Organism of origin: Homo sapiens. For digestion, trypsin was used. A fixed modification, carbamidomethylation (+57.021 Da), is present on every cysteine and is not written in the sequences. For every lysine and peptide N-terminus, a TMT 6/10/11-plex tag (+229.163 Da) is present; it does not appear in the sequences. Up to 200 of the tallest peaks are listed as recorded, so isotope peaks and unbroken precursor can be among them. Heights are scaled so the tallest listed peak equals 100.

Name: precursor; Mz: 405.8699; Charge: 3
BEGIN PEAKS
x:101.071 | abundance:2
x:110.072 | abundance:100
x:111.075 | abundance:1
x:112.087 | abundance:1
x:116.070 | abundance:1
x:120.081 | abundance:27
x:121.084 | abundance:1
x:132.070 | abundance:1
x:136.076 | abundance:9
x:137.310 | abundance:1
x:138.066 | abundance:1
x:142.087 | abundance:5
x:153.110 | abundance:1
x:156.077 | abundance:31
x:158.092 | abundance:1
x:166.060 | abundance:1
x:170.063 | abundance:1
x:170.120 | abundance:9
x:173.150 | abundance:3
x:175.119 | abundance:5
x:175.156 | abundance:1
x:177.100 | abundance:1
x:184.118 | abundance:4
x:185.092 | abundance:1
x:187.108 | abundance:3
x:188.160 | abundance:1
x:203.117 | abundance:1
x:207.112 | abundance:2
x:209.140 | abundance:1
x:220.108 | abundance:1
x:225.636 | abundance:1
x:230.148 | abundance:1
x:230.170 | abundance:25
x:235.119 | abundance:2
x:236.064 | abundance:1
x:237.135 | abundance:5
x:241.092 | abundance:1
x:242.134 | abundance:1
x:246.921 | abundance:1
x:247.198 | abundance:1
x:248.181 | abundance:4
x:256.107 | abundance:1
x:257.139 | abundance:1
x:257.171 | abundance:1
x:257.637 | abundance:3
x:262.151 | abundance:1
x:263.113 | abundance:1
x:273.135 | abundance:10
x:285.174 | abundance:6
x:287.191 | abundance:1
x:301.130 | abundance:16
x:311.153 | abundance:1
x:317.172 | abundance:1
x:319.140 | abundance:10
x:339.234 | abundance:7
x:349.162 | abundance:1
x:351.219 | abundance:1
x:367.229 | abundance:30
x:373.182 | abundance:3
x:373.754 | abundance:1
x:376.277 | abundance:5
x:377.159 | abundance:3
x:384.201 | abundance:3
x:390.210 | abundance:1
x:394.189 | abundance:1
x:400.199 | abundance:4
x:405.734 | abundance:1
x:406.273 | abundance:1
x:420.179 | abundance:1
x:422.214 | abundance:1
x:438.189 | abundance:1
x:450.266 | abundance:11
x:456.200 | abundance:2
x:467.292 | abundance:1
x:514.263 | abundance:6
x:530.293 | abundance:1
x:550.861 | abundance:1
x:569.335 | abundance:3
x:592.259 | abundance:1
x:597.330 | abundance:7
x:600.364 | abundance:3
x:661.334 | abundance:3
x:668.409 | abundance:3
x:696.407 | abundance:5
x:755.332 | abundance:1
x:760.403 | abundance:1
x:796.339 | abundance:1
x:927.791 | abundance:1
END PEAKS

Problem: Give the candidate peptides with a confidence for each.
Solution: HM[+15.9949]FVHYH 98%

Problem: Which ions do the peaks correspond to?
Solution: immonium H 110.072, y(1) 156.077, b(1) 367.229, immonium F 120.081, tag ion 230.170, y(2)-H2O 301.130, b(2)-CH4SO 450.266, y(2) 319.140, immonium Y 136.076, a(1) 339.234, b(2) 514.263, b(4)-CH4SO 696.407, VH internal 237.135, b(1)²⁺ 184.118, precursor-NH3³⁺ 400.199, b(3) 661.334, b(2)²⁺ 257.637, FVH internal 384.201, y(3) 456.200, immonium H iso1 111.075, y(1)-H2O 138.066, b(4) 760.403, VH-CO internal 209.140, immonium F iso1 121.084, y(3)-H2O 438.189

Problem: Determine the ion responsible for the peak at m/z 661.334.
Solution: The ion at m/z 661.334 is b(3), corresponding to the first 3 residues (HMF), charge 1+.

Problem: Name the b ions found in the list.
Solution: b1, b2, b3 and b4.